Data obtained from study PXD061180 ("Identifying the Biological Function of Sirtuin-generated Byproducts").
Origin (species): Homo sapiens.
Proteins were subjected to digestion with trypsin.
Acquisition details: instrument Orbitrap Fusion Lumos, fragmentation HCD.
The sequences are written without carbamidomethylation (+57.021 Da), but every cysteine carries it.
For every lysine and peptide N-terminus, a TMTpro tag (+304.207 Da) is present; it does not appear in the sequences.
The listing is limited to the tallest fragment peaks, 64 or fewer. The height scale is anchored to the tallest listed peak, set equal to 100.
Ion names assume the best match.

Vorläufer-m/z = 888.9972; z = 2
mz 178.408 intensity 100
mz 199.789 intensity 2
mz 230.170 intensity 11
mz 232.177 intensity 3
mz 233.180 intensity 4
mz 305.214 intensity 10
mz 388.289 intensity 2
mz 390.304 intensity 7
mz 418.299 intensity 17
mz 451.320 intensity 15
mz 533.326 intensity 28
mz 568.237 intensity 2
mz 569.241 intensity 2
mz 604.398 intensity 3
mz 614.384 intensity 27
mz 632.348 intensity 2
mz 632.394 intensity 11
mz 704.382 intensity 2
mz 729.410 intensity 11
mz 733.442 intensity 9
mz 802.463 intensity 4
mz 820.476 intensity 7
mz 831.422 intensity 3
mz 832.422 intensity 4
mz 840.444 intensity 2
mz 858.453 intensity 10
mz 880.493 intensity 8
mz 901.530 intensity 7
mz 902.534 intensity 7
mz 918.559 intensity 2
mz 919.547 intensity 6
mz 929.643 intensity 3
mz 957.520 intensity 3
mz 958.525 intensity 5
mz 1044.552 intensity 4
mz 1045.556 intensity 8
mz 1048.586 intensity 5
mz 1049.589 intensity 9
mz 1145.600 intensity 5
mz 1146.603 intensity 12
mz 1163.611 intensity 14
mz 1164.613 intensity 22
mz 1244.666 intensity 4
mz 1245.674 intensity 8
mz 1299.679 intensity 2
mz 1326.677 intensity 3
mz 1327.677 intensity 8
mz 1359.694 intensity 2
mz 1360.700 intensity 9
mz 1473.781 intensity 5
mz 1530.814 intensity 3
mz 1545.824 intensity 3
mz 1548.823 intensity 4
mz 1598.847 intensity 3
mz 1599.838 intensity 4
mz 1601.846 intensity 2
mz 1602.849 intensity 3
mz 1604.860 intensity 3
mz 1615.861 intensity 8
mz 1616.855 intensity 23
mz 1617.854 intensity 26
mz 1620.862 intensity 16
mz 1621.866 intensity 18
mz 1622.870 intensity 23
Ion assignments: 451.320 y1; 614.384 y2; 729.410 y3; 858.453 y4; 957.520 y5; 1044.552 y6; 1145.600 y7; 1244.666 y8; 1359.694 y9; 418.299 b1; 533.326 b2; 632.394 b3; 733.442 b4; 820.476 b5; 919.547 b6; 1048.586 b7; 1163.611 b8; 1326.677 b9; 840.444 y4-H2O; 802.463 b5-H2O; 901.530 b6-H2O; 390.304 a1; 604.398 a3; 880.493 p-NH3^2; 305.214 cleaved tag; 902.534 b6-H2O+i
Assignment: LDVTSVEDYK
Confidence: confident, 99%
Mods: only the fixed ones; Formula: C67[13C]14H131N13[15N]4O26; Calculated monoisotopic mass: 1775.9802 Da; Share of listed intensity explained: 38%; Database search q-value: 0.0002; Source protein: T-complex protein 1 subunit epsilon (CCT5, P48643); Residues: 266-275; Species: Homo sapiens; Observed mass: 1775.980 Da; Order not shown by the fragments: none